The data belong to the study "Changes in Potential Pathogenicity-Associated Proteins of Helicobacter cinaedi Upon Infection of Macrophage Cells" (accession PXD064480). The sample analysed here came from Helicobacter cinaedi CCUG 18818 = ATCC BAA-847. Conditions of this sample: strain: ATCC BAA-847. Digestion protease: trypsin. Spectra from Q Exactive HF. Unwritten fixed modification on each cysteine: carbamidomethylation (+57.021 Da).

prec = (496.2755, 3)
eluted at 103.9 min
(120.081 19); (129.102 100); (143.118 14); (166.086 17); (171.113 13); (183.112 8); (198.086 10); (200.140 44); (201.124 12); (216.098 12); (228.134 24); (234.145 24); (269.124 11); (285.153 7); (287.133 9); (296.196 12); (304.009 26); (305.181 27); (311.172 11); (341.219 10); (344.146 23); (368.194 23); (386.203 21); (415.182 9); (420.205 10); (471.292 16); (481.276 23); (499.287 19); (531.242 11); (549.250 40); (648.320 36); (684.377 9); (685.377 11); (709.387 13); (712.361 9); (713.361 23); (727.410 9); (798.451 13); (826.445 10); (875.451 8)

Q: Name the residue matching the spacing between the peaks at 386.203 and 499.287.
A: gap=113.084; residue=leucine or isoleucine (L/I); residue mass=113.084

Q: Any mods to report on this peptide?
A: None.

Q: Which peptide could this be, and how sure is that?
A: VANTIINIVEDAKS [secure, 99%]

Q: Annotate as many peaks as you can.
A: y2 (234.15); y3 (305.18); y4 (420.21); y5 (549.25); y6 (648.32); y8 (875.45); b2 (171.11); b3 (285.15); b4 (386.20); b5 (499.29); y5-H2O (531.24); y13-H2O++ (685.38); b4-H2O (368.19); b5-H2O (481.28); b7-NH3 (709.39); a2 (143.12); a5 (471.29); internal NT-H2O (198.09); internal AK (200.14); internal NT (216.10); internal IN (228.13); internal ANT-H2O (269.12); internal ANT (287.13); internal IIN (341.22); internal VED (344.15); internal VEDA (415.18)

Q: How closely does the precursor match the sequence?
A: With a calculated m/z of 496.2752, the error comes to +0.5 ppm.

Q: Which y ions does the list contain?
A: y2, y3, y4, y5, y6 and y8.